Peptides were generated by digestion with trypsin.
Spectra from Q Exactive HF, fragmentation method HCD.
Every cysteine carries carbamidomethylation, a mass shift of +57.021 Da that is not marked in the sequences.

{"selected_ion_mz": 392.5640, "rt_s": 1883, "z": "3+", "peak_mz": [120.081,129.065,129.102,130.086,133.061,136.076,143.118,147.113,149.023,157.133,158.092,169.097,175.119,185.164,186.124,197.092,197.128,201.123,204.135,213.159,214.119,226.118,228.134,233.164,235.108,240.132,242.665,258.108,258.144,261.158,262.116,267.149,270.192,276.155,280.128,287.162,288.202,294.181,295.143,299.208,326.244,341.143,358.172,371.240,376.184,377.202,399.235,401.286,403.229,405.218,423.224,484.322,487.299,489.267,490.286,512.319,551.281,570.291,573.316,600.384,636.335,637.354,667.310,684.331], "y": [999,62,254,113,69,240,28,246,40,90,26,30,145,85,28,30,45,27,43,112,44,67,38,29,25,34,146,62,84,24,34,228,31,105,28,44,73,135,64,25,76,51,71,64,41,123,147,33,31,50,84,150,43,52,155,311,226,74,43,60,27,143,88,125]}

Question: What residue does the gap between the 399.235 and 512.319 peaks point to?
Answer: The interval measures 113.084 and matches leucine or isoleucine (L/I), residue mass 113.084.

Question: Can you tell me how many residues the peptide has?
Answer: 10 amino acid residues.

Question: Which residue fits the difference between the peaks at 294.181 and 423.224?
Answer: The spacing of 129.043 matches glutamate (E), whose residue mass is 129.043.

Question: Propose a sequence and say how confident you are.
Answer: IREIIGAEFK - near certain

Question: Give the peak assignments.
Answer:
y1: 147.113
y2: 294.181
y3: 423.224
y5: 551.281
b2: 270.192
b3: 399.235
b4: 512.319
y1-H2O: 129.102
y1-NH3: 130.086
y3-H2O: 405.218
a3: 371.240
a4: 484.322
internal-GAE: 258.108
F immonium: 120.081

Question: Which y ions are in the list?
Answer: y1, y2, y3 and y5.

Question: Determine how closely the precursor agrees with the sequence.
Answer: The error is -0.7 ppm relative to the theoretical m/z of 392.5643.

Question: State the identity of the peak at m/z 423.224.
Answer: mz=423.224; ion=y3; description=the last 3 residues (EFK), charge 1+